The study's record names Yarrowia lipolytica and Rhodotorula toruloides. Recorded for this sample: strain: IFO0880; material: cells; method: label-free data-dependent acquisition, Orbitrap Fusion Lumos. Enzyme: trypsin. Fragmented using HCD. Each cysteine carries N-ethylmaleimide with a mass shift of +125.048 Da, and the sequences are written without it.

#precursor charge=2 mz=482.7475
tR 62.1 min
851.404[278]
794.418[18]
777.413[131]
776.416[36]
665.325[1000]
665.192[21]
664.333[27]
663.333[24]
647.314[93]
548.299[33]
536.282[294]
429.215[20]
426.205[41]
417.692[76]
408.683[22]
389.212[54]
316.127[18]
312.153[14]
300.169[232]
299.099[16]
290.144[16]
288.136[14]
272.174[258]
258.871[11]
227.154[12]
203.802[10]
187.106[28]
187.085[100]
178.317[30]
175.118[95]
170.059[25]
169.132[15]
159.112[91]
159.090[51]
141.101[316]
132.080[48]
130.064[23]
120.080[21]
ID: LWEFVDR
P(correct): 99%
Other contenders: none found
Modifications: none | Precursor mass error: -1.0 ppm | Intensity explained: 71% | Backbone bonds with an ion: 6 of 6 | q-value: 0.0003 | Neutral mass: 963.480 Da
Matched peaks: y5 at 665.325, y4 at 536.282, y6 at 851.404, a2 at 272.174, b2 at 300.169, y1 at 175.118, y5-H2O at 647.314, y6-NH3^2 at 417.692, y3 at 389.212, imm W at 159.090, y6^2 at 426.205, imm F at 120.080, b3 at 429.215, int. WE at 316.127, y2 at 290.144, int. WE-CO at 288.136